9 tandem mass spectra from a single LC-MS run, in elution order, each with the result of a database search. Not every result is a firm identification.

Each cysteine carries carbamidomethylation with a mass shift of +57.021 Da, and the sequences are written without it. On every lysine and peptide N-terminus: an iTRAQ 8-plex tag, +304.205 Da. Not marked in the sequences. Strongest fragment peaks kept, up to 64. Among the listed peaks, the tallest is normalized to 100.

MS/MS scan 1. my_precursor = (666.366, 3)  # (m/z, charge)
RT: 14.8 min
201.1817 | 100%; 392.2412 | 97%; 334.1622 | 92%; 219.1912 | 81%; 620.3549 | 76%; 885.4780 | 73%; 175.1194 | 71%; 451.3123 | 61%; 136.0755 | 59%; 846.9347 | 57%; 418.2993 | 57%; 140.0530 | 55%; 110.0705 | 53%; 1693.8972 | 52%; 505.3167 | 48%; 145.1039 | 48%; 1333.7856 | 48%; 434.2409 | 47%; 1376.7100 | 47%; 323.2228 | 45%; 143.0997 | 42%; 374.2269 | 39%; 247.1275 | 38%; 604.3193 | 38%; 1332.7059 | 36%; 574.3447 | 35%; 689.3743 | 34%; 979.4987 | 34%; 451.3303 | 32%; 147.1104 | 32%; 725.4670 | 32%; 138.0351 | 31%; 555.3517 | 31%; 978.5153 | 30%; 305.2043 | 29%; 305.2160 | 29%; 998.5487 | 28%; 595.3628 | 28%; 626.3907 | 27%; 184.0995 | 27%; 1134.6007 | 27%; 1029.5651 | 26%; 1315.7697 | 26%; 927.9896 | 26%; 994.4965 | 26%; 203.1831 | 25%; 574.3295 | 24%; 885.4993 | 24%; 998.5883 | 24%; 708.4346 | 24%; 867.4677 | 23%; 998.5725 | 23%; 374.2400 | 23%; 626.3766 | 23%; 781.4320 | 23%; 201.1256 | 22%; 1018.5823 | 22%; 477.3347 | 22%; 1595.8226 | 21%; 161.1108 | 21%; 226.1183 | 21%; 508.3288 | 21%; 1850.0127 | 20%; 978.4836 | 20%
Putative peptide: LHAVFEQSGESGK
Confidence in the match: 0.80
Peak labels: imm. H 110.0705 | b1+ 418.2993 | y1+ 451.3123 | b2+ 555.3517 | y3+ 595.3628 | b3+ 626.3907 | b4+ 725.4670 | y5+ 781.4320 | y7-H2O+ 978.5153 | y7-NH3+ 979.4987

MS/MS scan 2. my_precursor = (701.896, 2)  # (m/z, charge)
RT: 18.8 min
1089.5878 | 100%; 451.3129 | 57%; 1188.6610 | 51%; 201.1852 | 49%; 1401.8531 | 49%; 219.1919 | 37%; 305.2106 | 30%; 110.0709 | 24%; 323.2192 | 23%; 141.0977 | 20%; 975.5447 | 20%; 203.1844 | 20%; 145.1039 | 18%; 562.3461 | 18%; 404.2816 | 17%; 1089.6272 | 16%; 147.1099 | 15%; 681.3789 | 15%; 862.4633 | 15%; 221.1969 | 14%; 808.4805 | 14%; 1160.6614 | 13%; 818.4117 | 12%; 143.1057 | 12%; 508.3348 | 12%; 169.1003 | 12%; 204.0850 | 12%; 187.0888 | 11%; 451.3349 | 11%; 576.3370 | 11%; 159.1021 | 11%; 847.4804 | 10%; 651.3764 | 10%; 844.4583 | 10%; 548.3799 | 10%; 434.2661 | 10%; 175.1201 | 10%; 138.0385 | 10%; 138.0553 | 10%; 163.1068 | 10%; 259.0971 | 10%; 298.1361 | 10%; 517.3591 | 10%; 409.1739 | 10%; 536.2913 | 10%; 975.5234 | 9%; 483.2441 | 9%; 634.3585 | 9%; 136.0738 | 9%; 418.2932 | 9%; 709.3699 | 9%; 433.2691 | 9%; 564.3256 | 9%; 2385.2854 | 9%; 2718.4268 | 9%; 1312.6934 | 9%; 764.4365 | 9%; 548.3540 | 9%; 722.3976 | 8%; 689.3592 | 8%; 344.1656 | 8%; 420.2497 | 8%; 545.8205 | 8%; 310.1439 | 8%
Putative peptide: unidentified

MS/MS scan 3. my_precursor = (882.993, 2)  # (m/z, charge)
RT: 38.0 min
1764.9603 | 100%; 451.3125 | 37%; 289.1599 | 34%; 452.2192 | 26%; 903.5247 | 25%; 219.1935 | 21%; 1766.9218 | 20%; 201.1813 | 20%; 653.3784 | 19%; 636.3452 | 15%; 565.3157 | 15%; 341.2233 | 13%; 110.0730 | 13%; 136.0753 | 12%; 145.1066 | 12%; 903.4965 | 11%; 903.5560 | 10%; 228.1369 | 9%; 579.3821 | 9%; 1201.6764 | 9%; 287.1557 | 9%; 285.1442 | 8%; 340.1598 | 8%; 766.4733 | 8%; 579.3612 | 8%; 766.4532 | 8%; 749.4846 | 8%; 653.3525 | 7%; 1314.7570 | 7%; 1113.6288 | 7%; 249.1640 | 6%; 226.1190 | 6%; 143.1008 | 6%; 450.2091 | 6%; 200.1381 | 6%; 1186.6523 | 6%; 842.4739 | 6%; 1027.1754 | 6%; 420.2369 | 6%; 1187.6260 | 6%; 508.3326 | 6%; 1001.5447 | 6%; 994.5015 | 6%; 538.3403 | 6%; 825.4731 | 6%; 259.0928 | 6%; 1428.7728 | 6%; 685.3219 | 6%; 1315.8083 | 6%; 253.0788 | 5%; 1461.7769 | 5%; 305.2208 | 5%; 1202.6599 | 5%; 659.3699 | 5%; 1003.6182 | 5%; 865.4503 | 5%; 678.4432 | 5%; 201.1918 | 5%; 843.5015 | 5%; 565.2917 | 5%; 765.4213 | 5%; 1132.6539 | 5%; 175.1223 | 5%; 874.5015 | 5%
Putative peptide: unidentified

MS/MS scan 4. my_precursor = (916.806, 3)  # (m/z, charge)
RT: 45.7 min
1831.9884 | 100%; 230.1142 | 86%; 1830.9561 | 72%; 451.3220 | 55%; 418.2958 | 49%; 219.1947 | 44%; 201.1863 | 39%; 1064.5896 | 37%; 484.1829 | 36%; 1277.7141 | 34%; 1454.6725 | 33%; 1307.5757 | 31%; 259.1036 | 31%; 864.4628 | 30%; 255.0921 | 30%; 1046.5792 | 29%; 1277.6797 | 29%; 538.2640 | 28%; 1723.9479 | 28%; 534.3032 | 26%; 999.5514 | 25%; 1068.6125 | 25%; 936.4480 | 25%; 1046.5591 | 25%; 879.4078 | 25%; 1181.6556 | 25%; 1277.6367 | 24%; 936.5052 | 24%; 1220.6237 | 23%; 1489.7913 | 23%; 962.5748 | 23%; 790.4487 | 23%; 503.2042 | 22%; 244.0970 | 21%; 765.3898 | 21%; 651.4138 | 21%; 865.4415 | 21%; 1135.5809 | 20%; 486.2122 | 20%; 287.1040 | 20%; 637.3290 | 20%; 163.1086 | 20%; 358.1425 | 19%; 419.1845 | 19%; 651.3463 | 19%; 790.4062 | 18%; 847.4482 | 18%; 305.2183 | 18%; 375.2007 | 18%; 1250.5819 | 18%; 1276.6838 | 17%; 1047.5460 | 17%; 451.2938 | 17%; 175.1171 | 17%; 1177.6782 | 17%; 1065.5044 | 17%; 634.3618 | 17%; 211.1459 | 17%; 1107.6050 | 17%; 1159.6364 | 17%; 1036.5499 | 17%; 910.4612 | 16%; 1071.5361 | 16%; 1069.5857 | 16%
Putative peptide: IDNAIGMGTLCTHAFYDLK
Confidence in the match: 0.20
Runners-up: ERTVNALDIDERNHEYTVNR 0.05
Another sequence also explains some of the peaks.
Peak labels, taking the likeliest candidate: b1+ 418.2958 | y1+ 451.3220 | y12++ 865.4415

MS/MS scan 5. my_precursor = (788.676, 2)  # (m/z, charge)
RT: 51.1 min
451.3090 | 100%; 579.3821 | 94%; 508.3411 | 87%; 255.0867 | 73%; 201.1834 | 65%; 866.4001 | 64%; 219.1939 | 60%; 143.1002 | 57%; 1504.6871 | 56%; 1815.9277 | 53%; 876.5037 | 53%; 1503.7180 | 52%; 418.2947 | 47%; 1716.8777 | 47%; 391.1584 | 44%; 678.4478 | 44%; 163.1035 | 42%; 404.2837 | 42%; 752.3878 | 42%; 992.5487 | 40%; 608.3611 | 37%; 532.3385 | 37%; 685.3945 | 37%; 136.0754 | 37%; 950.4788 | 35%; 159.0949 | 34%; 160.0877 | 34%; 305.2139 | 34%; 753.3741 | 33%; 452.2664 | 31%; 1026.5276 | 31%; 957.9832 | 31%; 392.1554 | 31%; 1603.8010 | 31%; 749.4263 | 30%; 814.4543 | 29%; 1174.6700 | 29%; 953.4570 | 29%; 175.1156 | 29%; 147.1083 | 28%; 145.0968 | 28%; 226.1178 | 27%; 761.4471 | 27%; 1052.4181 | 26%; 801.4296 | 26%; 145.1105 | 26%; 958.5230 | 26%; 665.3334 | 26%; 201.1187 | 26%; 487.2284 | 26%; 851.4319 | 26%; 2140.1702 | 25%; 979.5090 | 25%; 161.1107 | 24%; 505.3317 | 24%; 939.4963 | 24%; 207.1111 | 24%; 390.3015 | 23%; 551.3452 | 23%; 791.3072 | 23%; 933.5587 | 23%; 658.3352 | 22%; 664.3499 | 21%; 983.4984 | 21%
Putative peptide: none found

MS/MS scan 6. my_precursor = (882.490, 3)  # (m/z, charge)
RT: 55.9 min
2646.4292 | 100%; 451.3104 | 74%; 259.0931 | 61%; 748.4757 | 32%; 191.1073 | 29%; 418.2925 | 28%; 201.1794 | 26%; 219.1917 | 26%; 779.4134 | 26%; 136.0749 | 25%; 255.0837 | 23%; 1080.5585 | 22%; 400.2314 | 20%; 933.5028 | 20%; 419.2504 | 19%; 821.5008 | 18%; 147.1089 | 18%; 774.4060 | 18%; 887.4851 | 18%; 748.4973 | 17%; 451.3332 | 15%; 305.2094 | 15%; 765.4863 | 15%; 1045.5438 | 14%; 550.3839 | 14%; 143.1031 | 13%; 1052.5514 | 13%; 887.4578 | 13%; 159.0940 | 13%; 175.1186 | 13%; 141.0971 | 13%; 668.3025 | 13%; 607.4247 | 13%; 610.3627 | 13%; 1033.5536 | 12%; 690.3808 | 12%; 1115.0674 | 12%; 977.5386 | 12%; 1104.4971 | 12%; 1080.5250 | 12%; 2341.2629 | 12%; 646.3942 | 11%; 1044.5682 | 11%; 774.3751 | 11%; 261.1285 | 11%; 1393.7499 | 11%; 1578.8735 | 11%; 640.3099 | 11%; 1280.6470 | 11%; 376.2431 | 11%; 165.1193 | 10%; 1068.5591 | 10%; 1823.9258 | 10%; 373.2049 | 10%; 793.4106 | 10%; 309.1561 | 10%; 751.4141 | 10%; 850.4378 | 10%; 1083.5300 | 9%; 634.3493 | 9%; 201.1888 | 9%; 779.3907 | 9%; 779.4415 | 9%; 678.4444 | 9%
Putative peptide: NMATAGLSFTLLGDALSAGVK
Confidence in the match: 0.90
Chemical formula: C103[13C]14H197N29[15N]2O35S
Matched intensity: 18%
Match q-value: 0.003
Order not fixed by the main ion series: M2-A5, L7-L16, A18-G19
Peak labels: whole tag 305.2094 | b1+ 419.2504 | y1+ 451.3104 | y2+ 550.3839 | y4+ 678.4444 | y5+ 765.4863 | b5+ 793.4106 | b6+ 850.4378 | b10-H2O+ 1280.6470 | b11-H2O+ 1393.7499 | y13-NH3+ 1578.8735

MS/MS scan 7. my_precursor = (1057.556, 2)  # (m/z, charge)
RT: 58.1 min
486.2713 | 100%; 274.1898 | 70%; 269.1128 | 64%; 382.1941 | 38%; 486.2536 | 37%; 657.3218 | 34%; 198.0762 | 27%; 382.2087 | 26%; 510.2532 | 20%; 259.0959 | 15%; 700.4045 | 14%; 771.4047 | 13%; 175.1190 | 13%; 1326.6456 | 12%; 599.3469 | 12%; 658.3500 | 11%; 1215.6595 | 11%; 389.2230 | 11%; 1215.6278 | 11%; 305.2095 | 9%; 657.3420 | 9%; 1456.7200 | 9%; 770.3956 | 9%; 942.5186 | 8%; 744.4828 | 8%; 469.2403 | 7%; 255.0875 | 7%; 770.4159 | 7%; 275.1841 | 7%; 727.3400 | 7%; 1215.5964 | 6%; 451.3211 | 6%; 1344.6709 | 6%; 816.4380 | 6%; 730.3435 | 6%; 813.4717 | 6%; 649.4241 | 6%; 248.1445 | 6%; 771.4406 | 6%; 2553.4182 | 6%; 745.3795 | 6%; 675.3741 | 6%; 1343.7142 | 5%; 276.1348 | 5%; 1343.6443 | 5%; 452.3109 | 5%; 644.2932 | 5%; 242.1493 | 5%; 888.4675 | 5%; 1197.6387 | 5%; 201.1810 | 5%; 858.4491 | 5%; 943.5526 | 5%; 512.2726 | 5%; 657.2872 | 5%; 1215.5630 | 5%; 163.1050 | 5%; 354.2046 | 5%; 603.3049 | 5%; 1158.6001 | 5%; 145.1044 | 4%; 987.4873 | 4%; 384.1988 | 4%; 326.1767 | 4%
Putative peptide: none found

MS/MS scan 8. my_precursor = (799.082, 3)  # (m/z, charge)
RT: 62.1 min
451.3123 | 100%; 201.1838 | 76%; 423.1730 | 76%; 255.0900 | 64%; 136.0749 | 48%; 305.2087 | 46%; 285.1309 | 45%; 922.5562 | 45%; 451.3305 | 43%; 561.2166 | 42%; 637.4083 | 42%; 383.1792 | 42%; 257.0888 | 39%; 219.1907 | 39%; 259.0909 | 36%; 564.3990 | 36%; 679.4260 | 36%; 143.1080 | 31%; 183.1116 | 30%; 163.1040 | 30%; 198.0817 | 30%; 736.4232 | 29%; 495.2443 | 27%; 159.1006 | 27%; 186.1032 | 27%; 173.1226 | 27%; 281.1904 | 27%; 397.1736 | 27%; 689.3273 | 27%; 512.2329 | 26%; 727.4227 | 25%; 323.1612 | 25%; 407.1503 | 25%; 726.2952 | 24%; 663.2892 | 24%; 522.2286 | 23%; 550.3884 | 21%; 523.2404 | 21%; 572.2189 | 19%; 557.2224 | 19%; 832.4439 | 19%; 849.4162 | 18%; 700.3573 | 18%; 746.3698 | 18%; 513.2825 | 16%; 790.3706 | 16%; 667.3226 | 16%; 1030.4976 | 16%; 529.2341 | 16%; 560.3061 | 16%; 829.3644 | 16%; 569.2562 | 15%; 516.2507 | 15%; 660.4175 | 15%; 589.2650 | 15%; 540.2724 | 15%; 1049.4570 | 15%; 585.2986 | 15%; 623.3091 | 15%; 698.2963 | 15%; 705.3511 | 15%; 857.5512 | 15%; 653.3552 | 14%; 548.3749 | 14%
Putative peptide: no peptide assigned

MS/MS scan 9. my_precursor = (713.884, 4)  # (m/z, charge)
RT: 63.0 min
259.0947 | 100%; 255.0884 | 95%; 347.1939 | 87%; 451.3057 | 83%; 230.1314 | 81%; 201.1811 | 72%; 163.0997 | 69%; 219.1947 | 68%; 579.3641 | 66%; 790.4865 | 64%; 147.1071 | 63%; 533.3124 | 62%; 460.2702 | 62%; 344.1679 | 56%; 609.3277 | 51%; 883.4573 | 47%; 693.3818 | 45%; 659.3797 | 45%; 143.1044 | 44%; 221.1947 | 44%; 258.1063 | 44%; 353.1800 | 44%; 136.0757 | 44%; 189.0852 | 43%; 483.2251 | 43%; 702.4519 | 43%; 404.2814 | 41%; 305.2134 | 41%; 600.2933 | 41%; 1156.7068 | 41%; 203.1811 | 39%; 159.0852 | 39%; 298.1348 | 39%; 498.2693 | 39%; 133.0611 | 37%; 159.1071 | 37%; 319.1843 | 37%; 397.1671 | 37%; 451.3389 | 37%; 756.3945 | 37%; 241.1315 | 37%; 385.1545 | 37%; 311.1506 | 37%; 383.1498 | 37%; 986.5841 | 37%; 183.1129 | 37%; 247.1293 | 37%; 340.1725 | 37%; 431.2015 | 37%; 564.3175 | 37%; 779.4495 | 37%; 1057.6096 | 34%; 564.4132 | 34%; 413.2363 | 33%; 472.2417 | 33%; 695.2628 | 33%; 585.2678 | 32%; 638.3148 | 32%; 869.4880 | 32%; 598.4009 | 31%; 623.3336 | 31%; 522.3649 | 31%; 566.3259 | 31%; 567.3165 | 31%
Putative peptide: unidentified

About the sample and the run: Source organism: Arachis hypogaea. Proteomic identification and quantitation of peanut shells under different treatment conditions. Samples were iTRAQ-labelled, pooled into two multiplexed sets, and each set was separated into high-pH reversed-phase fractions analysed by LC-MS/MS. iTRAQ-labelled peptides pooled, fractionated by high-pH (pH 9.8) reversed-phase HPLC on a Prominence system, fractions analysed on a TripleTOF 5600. Sample details: run type: fraction series; material: shell; extract: high-pH reversed-phase peptide fraction; itraq channels: mixed treatment conditions. Digest: trypsin. Instrument: TripleTOF 5600.